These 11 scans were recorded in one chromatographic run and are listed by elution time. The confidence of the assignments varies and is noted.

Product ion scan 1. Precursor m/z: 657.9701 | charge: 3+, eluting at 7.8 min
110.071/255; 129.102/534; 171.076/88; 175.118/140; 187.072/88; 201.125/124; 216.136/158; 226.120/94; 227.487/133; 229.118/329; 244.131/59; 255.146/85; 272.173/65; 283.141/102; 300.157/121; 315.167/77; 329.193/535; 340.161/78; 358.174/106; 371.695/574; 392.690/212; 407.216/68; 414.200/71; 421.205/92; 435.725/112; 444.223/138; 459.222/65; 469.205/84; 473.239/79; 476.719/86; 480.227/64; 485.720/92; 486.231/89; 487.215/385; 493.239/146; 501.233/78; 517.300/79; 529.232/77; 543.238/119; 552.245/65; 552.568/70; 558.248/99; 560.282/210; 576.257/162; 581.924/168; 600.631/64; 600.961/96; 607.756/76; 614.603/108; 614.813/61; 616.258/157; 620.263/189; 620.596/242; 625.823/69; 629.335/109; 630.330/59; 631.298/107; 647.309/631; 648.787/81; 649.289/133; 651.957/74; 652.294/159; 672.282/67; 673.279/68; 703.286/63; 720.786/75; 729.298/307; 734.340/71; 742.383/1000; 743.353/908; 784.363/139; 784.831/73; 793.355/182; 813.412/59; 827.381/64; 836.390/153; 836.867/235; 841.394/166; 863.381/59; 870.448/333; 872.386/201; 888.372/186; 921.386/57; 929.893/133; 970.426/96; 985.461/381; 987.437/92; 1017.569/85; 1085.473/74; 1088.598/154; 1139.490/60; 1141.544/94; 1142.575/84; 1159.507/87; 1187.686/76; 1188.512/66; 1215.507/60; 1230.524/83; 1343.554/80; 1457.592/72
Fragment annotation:
| m/z | ion |
|---|---|
| 175.12 | y1 +R |
| 272.17 | y2 +P |
| 329.19 | y3 +G |
| 444.22 | y4 +D |
| 629.34 | y6 +GK |
| 315.17 | y6²⁺ |
| 742.38 | y7 +P(ox) |
| 371.70 | y7²⁺ |
| 813.41 | y8 +A |
| 407.22 | y8²⁺ |
| 870.45 | y9 +G |
| 435.73 | y9²⁺ |
| 985.46 | y10 +D |
| 493.24 | y10²⁺ |
| 1141.54 | y12 +GV |
| 743.35 | y16²⁺ |
| 836.39 | y18²⁺ +GE |
| 358.17 | b4 |
| 487.22 | b5 +E |
| 888.37 | b10 |
| 987.44 | b11 +V |
| 1159.51 | b13 +DG |
| 1230.52 | b14 +A |
| 1343.55 | b15 +P(ox) |
| 672.28 | b15²⁺ |
| 255.15 | y2-NH3 |
| 734.34 | y16-H2O²⁺ |
| 827.38 | y18-H2O²⁺ |
| 283.14 | b3-H2O |
| 340.16 | b4-H2O |
| 171.08 | b4-NH3²⁺ |
| 469.21 | b5-H2O |
| 970.43 | b11-NH3 |
| 459.22 | a5 |
| 651.96 | prec-H2O³⁺ |
| 652.29 | prec-NH3³⁺ |
| 187.07 | int. GE |
| 216.14 | int. DK-CO |
| 244.13 | int. DK |
| 414.20 | int. P(ox)GKD |
| 501.23 | int. P(ox)GSSGV |
What it could be:
* GDKGEP(ox)GSSGVDGAP(ox)GKDGPR [70%]

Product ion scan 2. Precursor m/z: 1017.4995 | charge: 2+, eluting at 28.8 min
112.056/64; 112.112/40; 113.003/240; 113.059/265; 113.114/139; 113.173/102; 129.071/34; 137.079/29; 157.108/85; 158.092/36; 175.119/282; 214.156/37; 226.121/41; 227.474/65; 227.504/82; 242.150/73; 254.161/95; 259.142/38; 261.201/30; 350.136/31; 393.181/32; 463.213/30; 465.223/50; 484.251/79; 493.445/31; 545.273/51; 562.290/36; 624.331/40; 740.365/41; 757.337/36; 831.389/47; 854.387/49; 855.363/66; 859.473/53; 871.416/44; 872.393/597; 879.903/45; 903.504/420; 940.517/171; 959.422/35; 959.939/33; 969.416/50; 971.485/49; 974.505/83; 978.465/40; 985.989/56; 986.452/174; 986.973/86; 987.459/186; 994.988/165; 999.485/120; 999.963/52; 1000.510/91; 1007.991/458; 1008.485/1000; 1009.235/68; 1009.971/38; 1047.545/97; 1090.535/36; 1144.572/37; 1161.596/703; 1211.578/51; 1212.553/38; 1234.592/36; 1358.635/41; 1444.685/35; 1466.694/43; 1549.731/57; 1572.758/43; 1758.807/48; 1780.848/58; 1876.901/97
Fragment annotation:
| m/z | ion |
|---|---|
| 175.12 | y1 +R |
| 562.29 | y6 |
| 1047.55 | y10 |
| 1161.60 | y11 +N |
| 1549.73 | y14 +IC(cam)D |
| 1876.90 | y17 +PTE |
| 254.16 | b2 +RP |
| 484.25 | b4 +TE |
| 872.39 | b7 +IC(cam)D |
| 986.45 | b8 +N |
| 1358.64 | b11 +PQF |
| 1572.76 | b13 +IT |
| 157.11 | y1-H2O |
| 158.09 | y1-NH3 |
| 259.14 | y2-NH3 |
| 545.27 | y6-NH3 |
| 1144.57 | y11-NH3 |
| 831.39 | y15-NH3²⁺ |
| 854.39 | b7-H2O |
| 855.36 | b7-NH3 |
| 969.42 | b8-NH3 |
| 1007.99 | prec-H2O²⁺ |
| 1008.49 | prec-NH3²⁺ |
| 226.12 | int. PQ |
| 987.46 | b8+i |
What it could be:
* RPTEIC(cam)DNPQFITGGATR with an M+1 precursor [99%]

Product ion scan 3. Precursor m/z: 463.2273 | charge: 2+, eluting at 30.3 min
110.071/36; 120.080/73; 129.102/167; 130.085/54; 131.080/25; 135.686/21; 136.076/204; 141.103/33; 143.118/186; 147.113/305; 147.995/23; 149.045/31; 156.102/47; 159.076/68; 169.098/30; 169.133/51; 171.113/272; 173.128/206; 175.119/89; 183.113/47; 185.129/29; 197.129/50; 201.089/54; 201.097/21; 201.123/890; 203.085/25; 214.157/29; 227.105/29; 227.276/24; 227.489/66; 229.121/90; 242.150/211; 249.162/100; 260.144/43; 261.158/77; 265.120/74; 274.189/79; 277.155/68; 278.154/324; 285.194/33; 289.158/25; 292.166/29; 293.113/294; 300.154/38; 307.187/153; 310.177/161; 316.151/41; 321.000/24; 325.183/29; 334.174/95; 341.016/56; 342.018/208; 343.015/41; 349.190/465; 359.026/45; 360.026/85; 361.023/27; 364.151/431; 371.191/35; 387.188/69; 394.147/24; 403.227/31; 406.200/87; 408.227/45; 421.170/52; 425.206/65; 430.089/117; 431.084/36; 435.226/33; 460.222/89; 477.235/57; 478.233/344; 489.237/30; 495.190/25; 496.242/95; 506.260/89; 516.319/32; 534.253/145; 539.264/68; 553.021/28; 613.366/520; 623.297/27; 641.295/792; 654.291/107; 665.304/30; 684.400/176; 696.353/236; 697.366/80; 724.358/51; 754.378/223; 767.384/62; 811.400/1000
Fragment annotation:
| m/z | ion |
|---|---|
| 147.11 | y1 +K |
| 261.16 | y2 +N |
| 408.23 | y3 +F |
| 539.26 | y4 +M |
| 654.29 | y5 +N(deam) |
| 767.38 | y6 +L |
| 159.08 | b2 +AS |
| 387.19 | b4 +LN(deam) |
| 665.30 | b6 +MF |
| 129.10 | y1-H2O |
| 130.09 | y1-NH3 |
| 131.08 | a2 |
| 120.08 | imm. F |
What it could be:
* ASLN(deam)MFNK [85%]

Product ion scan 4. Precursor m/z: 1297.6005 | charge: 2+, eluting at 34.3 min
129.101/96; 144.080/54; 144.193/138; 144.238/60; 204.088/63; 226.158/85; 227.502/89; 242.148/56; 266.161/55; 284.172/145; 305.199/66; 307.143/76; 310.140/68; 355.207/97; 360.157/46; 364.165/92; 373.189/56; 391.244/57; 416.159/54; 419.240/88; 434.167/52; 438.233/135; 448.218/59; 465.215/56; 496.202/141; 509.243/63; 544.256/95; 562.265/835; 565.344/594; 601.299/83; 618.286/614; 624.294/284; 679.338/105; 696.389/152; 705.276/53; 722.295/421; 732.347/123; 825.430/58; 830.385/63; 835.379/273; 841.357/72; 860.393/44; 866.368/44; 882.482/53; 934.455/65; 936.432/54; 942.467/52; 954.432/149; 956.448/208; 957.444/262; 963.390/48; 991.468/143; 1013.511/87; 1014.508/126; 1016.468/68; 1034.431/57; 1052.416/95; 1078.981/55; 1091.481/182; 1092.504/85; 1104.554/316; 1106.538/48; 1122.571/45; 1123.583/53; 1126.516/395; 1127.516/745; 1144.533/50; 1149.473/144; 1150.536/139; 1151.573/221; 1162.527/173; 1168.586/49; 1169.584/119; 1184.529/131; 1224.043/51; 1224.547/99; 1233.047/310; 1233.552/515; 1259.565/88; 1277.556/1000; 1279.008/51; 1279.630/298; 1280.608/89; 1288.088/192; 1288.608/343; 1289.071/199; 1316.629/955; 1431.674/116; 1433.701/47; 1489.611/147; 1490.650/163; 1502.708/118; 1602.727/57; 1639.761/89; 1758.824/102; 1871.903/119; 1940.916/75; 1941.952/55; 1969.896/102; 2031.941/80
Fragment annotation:
| m/z | ion |
|---|---|
| 307.14 | y2 +C(cam)K |
| 364.17 | y3 +G |
| 465.22 | y4 +T |
| 562.27 | y5 +P |
| 722.30 | y6 +C(cam) |
| 835.38 | y7 +L |
| 934.46 | y8 +V |
| 991.47 | y9 +G |
| 1104.55 | y10 +L |
| 1316.63 | y12 +PD |
| 1431.67 | y13 +D |
| 1502.71 | y14 +A |
| 1639.76 | y15 +H |
| 1969.90 | y18 +GC(cam)L |
| 1184.53 | y22²⁺ |
| 1233.05 | y23²⁺ +P |
| 226.16 | b2 +KP |
| 438.23 | b4 +PD |
| 624.29 | b6 +AD |
| 841.36 | b8 +GC(cam) |
| 954.43 | b9 +L |
| 1091.48 | b10 +H |
| 1162.53 | b11 +A |
| 1277.56 | b12 +D |
| 1489.61 | b14 +PD |
| 1602.73 | b15 +L |
| 830.39 | b16²⁺ +G |
| 1758.82 | b17 +V |
| 1871.90 | b18 +L |
| 2031.94 | b19 +C(cam) |
| 1016.47 | b19²⁺ |
| 1224.04 | b23²⁺ |
| 129.10 | y1-H2O |
| 544.26 | y5-H2O |
| 705.28 | y6-NH3 |
| 1034.43 | y19-NH3²⁺ |
| 1224.55 | y23-NH3²⁺ |
| 305.20 | b3-H2O |
| 936.43 | b9-H2O |
| 1144.53 | b11-H2O |
| 1259.57 | b12-H2O |
| 1288.09 | prec-H2O²⁺ |
| 1288.61 | prec-NH3²⁺ |
| 310.14 | int. PPD |
| 373.19 | int. VLC(cam) |
| 416.16 | int. C(cam)PTG |
| 496.20 | int. PPDAD |
| 1233.55 | y23²⁺+i |
What it could be:
* KPPDADGC(cam)LHADPDLGVLC(cam)PTGC(cam)K with an M+1 precursor [99%]

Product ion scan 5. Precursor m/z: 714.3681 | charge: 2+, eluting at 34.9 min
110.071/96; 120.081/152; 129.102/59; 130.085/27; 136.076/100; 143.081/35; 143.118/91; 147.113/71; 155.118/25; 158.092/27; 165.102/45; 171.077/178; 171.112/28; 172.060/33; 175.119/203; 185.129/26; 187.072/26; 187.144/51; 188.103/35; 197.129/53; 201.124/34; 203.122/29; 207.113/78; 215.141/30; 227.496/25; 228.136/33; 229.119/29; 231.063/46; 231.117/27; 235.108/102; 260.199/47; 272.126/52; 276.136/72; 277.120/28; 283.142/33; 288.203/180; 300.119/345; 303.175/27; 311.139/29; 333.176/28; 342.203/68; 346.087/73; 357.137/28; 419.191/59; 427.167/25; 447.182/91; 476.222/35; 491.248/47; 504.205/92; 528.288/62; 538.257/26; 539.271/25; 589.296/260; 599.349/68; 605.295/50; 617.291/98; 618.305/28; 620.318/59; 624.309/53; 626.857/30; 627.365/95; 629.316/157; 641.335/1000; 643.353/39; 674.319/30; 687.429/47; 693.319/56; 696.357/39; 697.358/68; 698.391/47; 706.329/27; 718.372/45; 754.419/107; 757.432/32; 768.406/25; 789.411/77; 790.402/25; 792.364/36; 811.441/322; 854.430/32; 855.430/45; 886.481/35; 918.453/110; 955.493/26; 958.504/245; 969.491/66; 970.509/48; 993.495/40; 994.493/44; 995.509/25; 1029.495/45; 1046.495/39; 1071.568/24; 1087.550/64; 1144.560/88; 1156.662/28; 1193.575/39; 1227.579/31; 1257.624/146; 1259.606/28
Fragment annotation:
| m/z | ion |
|---|---|
| 175.12 | y1 +R |
| 303.18 | y3 +GA |
| 528.29 | y6 +GPA |
| 641.34 | y7 +P(ox) |
| 754.42 | y8 +L |
| 811.44 | y9 +G |
| 958.50 | y10 +F |
| 1087.55 | y11 +E |
| 1144.56 | y12 +G |
| 1257.62 | y13 +P(ox) |
| 629.32 | y13²⁺ |
| 171.11 | b2 +GI |
| 617.29 | b6 |
| 674.32 | b7 +G |
| 158.09 | y1-NH3 |
| 624.31 | y7-NH3 |
| 143.12 | a2 |
| 589.30 | a6 |
| 300.12 | int. P(ox)GE |
| 504.21 | int. P(ox)GEFG |
| 120.08 | imm. F |
What it could be:
* GIP(ox)GEFGLP(ox)GPAGAR [90%]

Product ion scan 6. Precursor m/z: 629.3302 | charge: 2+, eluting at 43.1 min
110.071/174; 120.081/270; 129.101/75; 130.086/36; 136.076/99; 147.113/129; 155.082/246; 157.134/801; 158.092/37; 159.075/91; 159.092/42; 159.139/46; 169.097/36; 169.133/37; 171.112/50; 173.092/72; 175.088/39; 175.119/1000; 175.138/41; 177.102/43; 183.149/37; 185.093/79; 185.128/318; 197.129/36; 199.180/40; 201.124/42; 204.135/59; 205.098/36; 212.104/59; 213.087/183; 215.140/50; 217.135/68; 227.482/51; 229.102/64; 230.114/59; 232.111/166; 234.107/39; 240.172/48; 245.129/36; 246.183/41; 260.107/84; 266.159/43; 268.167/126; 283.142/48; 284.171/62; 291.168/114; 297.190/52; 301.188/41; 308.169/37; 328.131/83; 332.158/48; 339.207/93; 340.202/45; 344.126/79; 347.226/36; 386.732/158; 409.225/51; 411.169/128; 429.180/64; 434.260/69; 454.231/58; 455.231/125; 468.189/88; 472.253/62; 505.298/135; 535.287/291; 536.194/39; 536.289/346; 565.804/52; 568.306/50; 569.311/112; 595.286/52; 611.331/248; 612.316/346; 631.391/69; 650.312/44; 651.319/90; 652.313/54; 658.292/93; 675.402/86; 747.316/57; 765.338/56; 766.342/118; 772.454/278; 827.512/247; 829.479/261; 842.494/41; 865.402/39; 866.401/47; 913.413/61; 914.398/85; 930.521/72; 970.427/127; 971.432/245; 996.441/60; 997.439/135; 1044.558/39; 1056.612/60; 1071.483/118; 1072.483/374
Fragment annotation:
| m/z | ion |
|---|---|
| 147.11 | y1 +K |
| 246.18 | y2 +V |
| 347.23 | y3 +T |
| 434.26 | y4 +S |
| 505.30 | y5 +A |
| 675.40 | y7 +GI |
| 772.45 | y8 +P |
| 386.73 | y8²⁺ |
| 829.48 | y9 +G |
| 930.52 | y10 +T |
| 328.13 | b3 +C(pyrocam)LA |
| 429.18 | b4 +T |
| 129.10 | y1-H2O |
| 130.09 | y1-NH3 |
| 411.17 | b4-H2O |
| 468.19 | b5-H2O |
| 229.10 | a2 |
What it could be:
* C(pyrocam)LATGPGIASTVK [70%]

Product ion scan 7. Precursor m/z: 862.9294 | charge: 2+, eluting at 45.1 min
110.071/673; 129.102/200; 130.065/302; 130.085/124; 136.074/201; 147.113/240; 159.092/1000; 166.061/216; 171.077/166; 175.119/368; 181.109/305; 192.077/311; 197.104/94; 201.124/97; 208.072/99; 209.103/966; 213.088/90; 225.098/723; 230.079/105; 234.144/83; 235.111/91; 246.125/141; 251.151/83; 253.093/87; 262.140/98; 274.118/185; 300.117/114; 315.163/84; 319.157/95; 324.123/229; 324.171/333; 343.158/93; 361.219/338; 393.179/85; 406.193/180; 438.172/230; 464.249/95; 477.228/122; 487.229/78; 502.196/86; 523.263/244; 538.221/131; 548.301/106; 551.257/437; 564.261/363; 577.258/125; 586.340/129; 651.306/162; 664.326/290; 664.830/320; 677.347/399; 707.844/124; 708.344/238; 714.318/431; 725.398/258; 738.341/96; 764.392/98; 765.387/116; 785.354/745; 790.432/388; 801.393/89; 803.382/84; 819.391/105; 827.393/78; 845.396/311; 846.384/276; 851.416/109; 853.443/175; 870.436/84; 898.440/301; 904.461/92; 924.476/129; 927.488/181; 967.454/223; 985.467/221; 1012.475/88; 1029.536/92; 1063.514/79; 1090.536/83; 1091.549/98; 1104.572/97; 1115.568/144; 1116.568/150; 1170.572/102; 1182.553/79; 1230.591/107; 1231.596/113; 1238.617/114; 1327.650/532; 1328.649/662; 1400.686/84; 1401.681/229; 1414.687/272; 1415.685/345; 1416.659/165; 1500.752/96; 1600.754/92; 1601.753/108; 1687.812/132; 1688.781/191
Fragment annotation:
| m/z | ion |
|---|---|
| 147.11 | y1 +K |
| 234.14 | y2 +S |
| 548.30 | y6 |
| 677.35 | y7 +E |
| 790.43 | y8 +L |
| 1400.69 | y12 |
| 225.10 | b2 +SH |
| 324.17 | b3 +V |
| 487.23 | b4 +Y |
| 129.10 | y1-H2O |
| 130.09 | y1-NH3 |
| 197.10 | a2 |
| 110.07 | imm. H |
| 136.07 | imm. Y |
| 159.09 | imm. W |
| 1401.68 | y12+i |
What it could be:
* SHVYFWNLEGGSLSK with an M+1 precursor [75%]
* SHVYFWN(deam)LEGGSLSK [20%]

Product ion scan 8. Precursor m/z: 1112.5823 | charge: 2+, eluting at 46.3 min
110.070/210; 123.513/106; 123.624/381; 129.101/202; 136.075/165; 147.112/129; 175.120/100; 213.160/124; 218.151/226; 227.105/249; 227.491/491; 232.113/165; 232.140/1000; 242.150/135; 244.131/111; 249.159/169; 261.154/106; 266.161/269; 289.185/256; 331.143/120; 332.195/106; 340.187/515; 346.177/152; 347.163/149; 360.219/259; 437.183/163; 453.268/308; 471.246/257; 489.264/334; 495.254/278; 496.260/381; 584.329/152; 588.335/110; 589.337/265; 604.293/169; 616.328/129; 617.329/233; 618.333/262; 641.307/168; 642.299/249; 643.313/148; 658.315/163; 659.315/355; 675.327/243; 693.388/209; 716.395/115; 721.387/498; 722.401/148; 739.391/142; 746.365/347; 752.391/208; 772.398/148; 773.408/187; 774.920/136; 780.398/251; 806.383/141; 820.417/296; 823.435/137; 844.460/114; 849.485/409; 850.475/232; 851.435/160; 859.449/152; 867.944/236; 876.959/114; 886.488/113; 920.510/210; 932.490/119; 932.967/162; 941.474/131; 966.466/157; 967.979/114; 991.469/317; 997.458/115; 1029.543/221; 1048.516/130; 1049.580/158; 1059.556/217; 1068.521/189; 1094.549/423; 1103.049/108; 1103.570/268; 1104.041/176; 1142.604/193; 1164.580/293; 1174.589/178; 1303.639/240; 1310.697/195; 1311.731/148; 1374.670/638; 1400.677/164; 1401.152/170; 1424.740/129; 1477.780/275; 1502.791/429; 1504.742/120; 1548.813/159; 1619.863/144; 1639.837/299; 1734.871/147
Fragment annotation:
| m/z | ion |
|---|---|
| 147.11 | y1 +K |
| 218.15 | y2 +A |
| 289.19 | y3 +A |
| 360.22 | y4 +A |
| 489.26 | y5 +E |
| 604.29 | y6 +D |
| 675.33 | y7 +A |
| 746.37 | y8 +A |
| 859.45 | y9 +L |
| 1059.56 | y11 +SL |
| 1174.59 | y12 +D |
| 1303.64 | y13 +E |
| 1374.67 | y14 +A |
| 1502.79 | y15 +K |
| 1639.84 | y16 +H |
| 820.42 | y16²⁺ |
| 876.96 | y17²⁺ +L |
| 941.47 | y18²⁺ +E |
| 213.16 | b2 +VL |
| 471.25 | b4 +EE |
| 584.33 | b5 +L |
| 721.39 | b6 +H |
| 849.49 | b7 +K |
| 920.51 | b8 +A |
| 1049.58 | b9 +E |
| 1164.58 | b10 +D |
| 1477.78 | b13 +SLL |
| 739.39 | b13²⁺ |
| 1548.81 | b14 +A |
| 774.92 | b14²⁺ |
| 1619.86 | b15 +A |
| 1734.87 | b16 +D |
| 867.94 | b16²⁺ |
| 967.98 | b18²⁺ +EA |
| 129.10 | y1-H2O |
| 658.32 | y7-NH3 |
| 643.31 | y13-H2O²⁺ |
| 932.49 | y18-H2O²⁺ |
| 932.97 | y18-NH3²⁺ |
| 693.39 | a6 |
| 1103.57 | prec-NH3²⁺ |
| 266.16 | int. HK |
| 110.07 | imm. H |
| 659.32 | y7-NH3+i |
What it could be:
* VLEELHKAEDSLLAADEAAAK with an M+1 precursor [99%]

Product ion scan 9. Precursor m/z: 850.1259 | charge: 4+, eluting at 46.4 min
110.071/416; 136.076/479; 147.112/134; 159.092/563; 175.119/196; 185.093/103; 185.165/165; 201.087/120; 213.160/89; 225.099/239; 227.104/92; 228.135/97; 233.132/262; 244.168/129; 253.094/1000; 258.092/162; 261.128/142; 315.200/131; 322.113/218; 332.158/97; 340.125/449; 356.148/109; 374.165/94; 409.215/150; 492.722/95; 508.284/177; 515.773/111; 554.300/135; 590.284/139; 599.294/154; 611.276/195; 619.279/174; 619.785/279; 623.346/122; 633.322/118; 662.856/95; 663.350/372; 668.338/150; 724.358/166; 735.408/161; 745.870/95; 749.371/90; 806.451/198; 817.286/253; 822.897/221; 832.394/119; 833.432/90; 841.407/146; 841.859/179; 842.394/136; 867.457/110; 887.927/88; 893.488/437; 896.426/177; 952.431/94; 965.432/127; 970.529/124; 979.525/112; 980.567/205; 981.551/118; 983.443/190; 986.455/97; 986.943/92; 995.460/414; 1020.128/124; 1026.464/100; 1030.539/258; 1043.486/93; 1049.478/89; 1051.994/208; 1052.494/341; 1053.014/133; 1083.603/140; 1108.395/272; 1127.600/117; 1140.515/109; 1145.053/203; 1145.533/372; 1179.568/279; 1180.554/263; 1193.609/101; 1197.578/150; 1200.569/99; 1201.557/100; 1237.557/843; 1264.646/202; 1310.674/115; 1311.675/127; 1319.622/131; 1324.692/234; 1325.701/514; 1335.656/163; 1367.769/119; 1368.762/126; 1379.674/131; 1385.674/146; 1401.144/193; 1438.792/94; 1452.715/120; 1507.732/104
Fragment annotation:
| m/z | ion |
|---|---|
| 175.12 | y1 +R |
| 409.22 | y3 +FS |
| 508.28 | y4 +V |
| 735.41 | y6 +NL |
| 806.45 | y7 +A |
| 893.49 | y8 +S |
| 1030.54 | y9 +H |
| 515.77 | y9²⁺ |
| 1193.61 | y10 +Y |
| 1264.65 | y11 +A |
| 1379.67 | y12 +D |
| 1507.73 | y13 +Q |
| 822.90 | y14²⁺ +H |
| 995.46 | y17²⁺ +SEE |
| 1051.99 | y18²⁺ +L |
| 1145.05 | y19²⁺ +W |
| 253.09 | b2 +DH |
| 340.13 | b3 +S |
| 817.29 | b7 |
| 1108.40 | b9 +YQ |
| 986.46 | y17-H2O²⁺ |
| 986.94 | y17-NH3²⁺ |
| 1043.49 | y18-NH3²⁺ |
| 1200.57 | y20-NH3²⁺ |
| 322.11 | b3-H2O |
| 225.10 | a2 |
| 110.07 | imm. H |
| 136.08 | imm. Y |
| 159.09 | imm. W |
| 1052.49 | y18²⁺+i |
What it could be:
* DHSPC(cam)YGYQWLSEEHQDAYHSANLVFSR with an M+1 precursor [80%]
* DHSPC(cam)YGYQ(deam)WLSEEHQDAYHSANLVFSR [5%]

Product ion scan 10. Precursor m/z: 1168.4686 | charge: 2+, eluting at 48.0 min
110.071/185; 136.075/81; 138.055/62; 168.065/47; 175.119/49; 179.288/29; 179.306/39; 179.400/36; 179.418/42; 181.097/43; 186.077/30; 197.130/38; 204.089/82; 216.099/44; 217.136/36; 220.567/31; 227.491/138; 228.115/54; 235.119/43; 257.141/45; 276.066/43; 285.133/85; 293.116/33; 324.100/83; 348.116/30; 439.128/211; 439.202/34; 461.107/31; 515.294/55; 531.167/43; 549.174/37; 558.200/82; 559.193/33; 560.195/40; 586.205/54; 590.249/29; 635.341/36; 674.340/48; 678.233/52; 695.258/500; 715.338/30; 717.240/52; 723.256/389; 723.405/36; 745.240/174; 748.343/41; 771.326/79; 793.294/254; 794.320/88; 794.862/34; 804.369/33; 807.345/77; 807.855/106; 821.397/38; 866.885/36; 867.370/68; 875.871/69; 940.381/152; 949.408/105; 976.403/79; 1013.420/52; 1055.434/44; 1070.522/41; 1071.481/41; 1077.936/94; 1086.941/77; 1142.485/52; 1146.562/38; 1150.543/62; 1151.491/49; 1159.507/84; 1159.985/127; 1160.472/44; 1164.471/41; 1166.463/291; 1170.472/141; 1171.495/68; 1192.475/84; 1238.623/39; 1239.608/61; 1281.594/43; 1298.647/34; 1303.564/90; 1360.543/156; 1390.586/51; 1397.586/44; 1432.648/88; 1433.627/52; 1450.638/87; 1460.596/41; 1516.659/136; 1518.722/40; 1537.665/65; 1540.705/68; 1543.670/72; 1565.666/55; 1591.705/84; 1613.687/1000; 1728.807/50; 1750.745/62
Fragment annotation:
| m/z | ion |
|---|---|
| 549.17 | y4 |
| 793.29 | y6 +PF |
| 940.38 | y7 +F |
| 1166.46 | y9 +PE |
| 1360.54 | y11 +GH |
| 1516.66 | y13 +GV |
| 1613.69 | y14 +P |
| 807.35 | y14²⁺ |
| 1750.75 | y15 +H |
| 875.87 | y15²⁺ |
| 949.41 | y16²⁺ +F |
| 1086.94 | y18²⁺ +C(cam)D |
| 324.10 | b2 +YC(cam) |
| 439.13 | b3 +D |
| 586.21 | b4 +F |
| 723.26 | b5 +H |
| 976.40 | b8 +PGV |
| 1170.47 | b10 +GH |
| 1543.67 | b13 +PEF |
| 1013.42 | b17²⁺ |
| 1077.94 | b18²⁺ +E |
| 293.12 | y2-H2O |
| 531.17 | y4-H2O |
| 678.23 | y5-H2O |
| 866.89 | y15-H2O²⁺ |
| 558.20 | a4 |
| 695.26 | a5 |
| 1142.49 | a10 |
| 235.12 | int. HP |
| 257.14 | int. FH-CO |
| 276.07 | int. C(cam)D |
| 285.13 | int. FH |
| 560.20 | int. C(cam)DFH |
| 110.07 | imm. H |
| 136.08 | imm. Y |
What it could be:
* YC(cam)DFHPGVGHPEFPFSEEY with a sodium ion in place of a proton (+21.982 Da); the site is not settled [90%]

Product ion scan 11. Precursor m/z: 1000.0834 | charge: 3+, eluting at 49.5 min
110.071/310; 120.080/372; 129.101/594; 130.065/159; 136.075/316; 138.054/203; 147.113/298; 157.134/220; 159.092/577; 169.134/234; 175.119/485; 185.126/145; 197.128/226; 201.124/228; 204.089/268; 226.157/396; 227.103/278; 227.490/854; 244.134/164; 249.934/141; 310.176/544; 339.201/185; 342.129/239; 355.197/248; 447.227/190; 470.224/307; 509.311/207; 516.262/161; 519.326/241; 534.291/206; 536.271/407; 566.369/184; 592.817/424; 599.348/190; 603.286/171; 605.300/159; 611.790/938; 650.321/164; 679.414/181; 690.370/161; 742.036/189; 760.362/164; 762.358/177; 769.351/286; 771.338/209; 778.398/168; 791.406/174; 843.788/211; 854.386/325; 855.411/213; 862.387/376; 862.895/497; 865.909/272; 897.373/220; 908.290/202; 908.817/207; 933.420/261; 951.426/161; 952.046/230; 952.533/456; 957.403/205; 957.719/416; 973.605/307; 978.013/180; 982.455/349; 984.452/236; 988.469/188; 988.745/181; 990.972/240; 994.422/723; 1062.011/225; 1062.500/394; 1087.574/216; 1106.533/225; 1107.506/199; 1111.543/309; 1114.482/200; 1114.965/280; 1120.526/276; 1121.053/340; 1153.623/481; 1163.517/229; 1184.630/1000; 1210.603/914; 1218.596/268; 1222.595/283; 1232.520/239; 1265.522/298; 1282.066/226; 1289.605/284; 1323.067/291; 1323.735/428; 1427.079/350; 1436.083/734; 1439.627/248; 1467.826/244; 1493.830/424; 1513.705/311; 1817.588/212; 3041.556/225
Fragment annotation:
| m/z | ion |
|---|---|
| 147.11 | y1 +K |
| 310.18 | y2 +Y |
| 536.27 | y4 +PE |
| 650.32 | y5 +N |
| 1087.57 | y9 |
| 1184.63 | y10 +P |
| 592.82 | y10²⁺ |
| 769.35 | y12²⁺ +WE(ca) |
| 862.39 | y14²⁺ +GE |
| 1114.48 | y18²⁺ |
| 226.16 | b2 +KP |
| 355.20 | b3 +E |
| 470.22 | b4 +D |
| 771.34 | b6 +WD |
| 129.10 | y1-H2O |
| 760.36 | y6-H2O |
| 1427.08 | y23-NH3²⁺ |
| 227.10 | b4-NH3²⁺ |
| 994.42 | prec-NH3³⁺ |
| 342.13 | int. PED |
| 136.08 | imm. Y |
| 159.09 | imm. W |
| 862.90 | y14²⁺+i |
What it could be:
* KPEDWDEEMDGEWEPPVIQNPEYK with a calcium ion in place of two protons (+37.947 Da); the site is not settled [90%]

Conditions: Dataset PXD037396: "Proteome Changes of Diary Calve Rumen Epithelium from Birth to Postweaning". This one is from Bos taurus. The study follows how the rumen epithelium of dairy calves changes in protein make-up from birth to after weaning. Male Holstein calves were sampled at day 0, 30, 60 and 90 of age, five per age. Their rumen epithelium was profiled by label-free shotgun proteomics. Recorded for this sample: strain: Holstein; material: rumen epithelium. The protein sample was treated with trypsin for digestion. Instrument = Q Exactive HF; fragmentation = HCD.